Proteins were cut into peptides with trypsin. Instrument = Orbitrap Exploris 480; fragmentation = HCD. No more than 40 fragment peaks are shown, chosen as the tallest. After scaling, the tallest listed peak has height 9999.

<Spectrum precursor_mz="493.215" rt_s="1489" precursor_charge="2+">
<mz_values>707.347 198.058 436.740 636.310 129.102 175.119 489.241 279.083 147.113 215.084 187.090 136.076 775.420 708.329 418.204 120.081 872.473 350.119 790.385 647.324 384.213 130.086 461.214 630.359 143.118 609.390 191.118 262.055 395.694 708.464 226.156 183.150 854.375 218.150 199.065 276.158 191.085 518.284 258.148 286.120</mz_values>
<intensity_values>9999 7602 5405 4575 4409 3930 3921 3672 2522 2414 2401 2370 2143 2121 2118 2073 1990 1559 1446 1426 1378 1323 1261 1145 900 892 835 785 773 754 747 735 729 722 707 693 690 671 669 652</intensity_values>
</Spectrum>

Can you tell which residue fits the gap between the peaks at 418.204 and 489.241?
The spacing comes out at 71.037. That corresponds to alanine (A), residue mass 71.037.

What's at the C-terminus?
Arginine, symbol R.

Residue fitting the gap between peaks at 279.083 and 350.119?
The two peaks differ by 71.036; this matches alanine (A), residue mass 71.037.

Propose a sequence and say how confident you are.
{"MM[+15.9949]AFAGADR": "90%", "M[+15.9949]MAFAGADR": "5%"}

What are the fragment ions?
y1 = 175.119 | y4 = 418.204 | y5 = 489.241 | y6 = 636.310 | y7 = 707.347 | y8 = 854.375 | b2 = 279.083 | b3 = 350.119 | y8-CH4SO = 790.385 | b2-CH4SO = 215.084 | b3-CH4SO = 286.120 | precursor-CH4SO^2+ = 461.214 | imm(F) = 120.081